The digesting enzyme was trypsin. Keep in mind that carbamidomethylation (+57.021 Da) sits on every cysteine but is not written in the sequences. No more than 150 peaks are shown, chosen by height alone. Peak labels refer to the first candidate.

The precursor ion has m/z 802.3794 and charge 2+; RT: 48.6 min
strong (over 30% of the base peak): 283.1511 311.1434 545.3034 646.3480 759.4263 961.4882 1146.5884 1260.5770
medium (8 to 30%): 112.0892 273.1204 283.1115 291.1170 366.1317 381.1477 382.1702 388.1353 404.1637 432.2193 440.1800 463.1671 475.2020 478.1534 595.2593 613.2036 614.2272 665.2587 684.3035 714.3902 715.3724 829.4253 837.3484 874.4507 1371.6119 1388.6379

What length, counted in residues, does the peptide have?
Residue count: 14.

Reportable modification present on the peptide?
No, none.

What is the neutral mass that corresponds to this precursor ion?
1602.744 Da; that is (m/z − 1.00728) times 2.

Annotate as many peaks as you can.
432.2193 y3; 545.3034 y4; 646.3480 y5; 759.4263 y6; 874.4507 y7; 961.4882 y8; 1146.5884 y10; 440.1800 b4-H2O

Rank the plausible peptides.
NTQNNASDLTIQER
Certainty: 0.99

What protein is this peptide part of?
Pilus assembly protein PilN (HGK51_01400, A0ABD7CBL2, Helicobacter pylori), residues 45 to 58 (other genes whose proteins hold it: 2).

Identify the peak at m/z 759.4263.
m/z 759.4263: y6, the last 6 residues (LTIQER), charge 1+.

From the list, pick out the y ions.
y3, y4, y5, y6, y7, y8 and y10.

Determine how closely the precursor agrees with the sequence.
The calculated value is m/z 802.3872, and the resulting error is -9.7 ppm.